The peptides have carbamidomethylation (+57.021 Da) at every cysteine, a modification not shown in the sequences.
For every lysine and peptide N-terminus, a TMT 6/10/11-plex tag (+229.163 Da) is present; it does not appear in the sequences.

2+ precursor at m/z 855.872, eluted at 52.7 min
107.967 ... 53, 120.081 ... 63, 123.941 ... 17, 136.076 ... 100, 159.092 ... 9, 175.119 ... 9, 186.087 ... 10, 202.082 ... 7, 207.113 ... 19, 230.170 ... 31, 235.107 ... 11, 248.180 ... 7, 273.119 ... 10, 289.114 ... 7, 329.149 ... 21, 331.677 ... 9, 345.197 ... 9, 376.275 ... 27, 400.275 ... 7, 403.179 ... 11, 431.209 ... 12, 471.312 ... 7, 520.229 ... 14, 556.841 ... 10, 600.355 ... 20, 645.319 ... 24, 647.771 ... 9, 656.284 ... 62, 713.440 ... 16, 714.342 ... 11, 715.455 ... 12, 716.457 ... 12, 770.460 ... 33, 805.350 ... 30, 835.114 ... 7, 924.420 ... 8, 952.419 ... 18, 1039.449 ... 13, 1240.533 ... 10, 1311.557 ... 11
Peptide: DWNCFSSNAAYF
Est. probability: 99%
Calculated monoisotopic mass: 1709.7347 Da
Matched intensity: 47%
Bond coverage: 8 of 11
Observed mass: 1709.729 Da
Order not fixed by the main ion series: W2-N3, S7-N8, Y11-F12
Fragment annotation: 329.149 [y2], 345.197 [b1], 645.319 [b3], 805.350 [b4], 952.419 [b5], 1039.449 [b6], 1240.533 [b8], 1311.557 [b9], 924.420 [a5], 273.119 [internal-SNA], 289.114 [internal-SSN], 120.081 [immonium F], 136.076 [immonium Y], 159.092 [immonium W], 230.170 [whole tag]

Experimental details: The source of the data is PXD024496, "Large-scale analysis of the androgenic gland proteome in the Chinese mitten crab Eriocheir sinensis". Taxonomy: Eriocheir sinensis. Androgenic glands ground in liquid nitrogen, sonicated in lysis buffer, proteins digested; peptides likely fractionated and analysed by LC-MS/MS on a Q Exactive HF. Recorded for this sample: material: androgenic gland. Digestion protease: trypsin. Precursors were fragmented using HCD; instrument: Q Exactive HF.